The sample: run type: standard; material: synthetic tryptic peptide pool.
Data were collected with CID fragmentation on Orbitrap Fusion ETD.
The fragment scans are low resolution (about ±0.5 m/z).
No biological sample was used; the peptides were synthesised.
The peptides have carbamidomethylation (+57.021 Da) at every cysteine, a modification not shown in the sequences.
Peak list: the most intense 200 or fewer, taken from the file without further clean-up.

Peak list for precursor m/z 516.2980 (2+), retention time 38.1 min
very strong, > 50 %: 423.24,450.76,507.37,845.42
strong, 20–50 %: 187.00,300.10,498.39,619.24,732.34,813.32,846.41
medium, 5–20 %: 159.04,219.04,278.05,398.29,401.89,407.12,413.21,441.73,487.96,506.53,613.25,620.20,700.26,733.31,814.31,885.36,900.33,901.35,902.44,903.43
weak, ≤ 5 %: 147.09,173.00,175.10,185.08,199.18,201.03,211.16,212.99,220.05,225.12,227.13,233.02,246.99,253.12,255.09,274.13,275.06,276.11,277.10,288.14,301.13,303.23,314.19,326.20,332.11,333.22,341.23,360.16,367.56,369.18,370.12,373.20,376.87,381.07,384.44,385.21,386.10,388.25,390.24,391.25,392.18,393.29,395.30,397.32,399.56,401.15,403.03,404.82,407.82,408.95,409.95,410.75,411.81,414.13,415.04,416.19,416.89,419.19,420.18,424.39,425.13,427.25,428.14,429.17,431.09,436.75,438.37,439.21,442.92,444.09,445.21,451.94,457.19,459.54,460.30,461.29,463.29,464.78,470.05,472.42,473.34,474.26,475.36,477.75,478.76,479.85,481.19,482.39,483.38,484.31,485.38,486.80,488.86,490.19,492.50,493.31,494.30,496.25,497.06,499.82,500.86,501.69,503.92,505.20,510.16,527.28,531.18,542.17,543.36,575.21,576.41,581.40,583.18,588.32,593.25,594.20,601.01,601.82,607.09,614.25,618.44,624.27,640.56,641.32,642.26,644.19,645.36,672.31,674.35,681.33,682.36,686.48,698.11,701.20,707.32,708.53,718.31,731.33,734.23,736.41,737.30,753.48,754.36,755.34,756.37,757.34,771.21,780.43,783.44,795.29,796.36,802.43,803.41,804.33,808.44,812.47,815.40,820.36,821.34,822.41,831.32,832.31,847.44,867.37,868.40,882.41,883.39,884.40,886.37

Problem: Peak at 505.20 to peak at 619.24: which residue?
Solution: They sit 114.04 apart, and that matches asparagine (N) (residue mass 114.04).

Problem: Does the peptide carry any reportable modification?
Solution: No reportable modification.

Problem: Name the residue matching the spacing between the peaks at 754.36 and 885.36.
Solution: Subtraction gives 131.00, which matches the residue mass of methionine (M) (131.04).

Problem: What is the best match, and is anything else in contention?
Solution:
- SVLINNLMK (confidence 99%)

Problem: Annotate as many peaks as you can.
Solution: 278.05 = y2, 505.20 = y4, 619.24 = y5, 732.34 = y6, 845.42 = y7, 423.24 = y7²⁺, 187.00 = b2, 300.10 = b3, 413.21 = b4, 754.36 = b7, 885.36 = b8, 510.16 = b5-NH3, 737.30 = b7-NH3, 867.37 = b8-H2O, 868.40 = b8-NH3, 159.04 = a2, 385.21 = a4, 613.25 = a6, 507.37 = parent-H2O²⁺, 414.13 = b4 M+1, 620.20 = y5 M+1, 733.31 = y6 M+1, 846.41 = y7 M+1, 886.37 = b8 M+1

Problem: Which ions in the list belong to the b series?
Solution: b2, b3, b4, b7 and b8.

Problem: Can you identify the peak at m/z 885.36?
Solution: Assignment for m/z 885.36: b8, i.e. the first 8 residues (SVLINNLM), charge 1+.

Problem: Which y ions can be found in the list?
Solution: y2, y4, y5, y6 and y7.